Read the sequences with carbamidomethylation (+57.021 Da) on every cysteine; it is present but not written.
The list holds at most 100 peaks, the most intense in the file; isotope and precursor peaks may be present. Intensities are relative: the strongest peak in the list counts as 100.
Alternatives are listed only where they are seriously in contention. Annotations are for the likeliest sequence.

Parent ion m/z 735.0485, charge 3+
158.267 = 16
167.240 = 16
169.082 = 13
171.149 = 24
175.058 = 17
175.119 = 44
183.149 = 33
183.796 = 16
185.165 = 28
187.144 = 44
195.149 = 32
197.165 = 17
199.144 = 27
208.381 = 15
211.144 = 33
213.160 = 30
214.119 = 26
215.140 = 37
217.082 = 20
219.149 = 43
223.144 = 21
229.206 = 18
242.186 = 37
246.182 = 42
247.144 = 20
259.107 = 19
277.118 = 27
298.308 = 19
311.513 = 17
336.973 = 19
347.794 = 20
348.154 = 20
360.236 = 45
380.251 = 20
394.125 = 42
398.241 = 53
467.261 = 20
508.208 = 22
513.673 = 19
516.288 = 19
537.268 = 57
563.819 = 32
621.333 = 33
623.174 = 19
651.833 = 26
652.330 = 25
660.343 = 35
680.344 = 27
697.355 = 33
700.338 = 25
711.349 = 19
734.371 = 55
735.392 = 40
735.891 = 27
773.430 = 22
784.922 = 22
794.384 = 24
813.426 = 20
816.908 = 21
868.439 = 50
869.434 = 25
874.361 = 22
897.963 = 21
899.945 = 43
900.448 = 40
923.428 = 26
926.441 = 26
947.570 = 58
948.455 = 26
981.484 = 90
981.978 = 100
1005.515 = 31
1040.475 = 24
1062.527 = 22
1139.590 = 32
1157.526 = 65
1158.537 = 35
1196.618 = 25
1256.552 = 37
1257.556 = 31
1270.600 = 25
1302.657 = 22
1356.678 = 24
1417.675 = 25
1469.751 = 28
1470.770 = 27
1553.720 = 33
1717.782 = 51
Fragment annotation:
246.18  y2
563.82  y9++
621.33  y10++
1356.68  y11
1469.75  y12
784.92  y13++
899.95  y15++
981.48  y16++
697.36  y17+++
242.19  b2
897.96  b15++
900.45  y15++ isotope
981.98  y16++ isotope
ID: IKYDDVLDDGDRLYLYVK (prob. 0.99)
Theoretical neutral mass: 2202.1208 Da | Precursor error: +1.3 ppm | Explained intensity: 20% | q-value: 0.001 | Protein match: Hypothetical lipoprotein (Fjoh_3705, A5FDK5) | Location: 80-97 | Taxon: Flavobacterium johnsoniae | Observed mass: 2202.124 Da | Order taken from the database: G10-L15, V17-K18
Probably co-isolated: VVISFEYDGLGNR, charge 2, m/z 734.87; its peaks: y1 175.12, b2 199.14, y5 516.29, y7 794.38, y8 923.43, y10 1157.53

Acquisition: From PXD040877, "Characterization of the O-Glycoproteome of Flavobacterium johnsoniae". Species of origin: Flavobacterium johnsoniae UW101. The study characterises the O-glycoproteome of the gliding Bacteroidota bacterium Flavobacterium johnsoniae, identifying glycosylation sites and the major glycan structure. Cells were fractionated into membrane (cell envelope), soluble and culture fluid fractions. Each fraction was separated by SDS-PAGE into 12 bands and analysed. Proteolysis: trypsin. Instrument used: Orbitrap Fusion Lumos.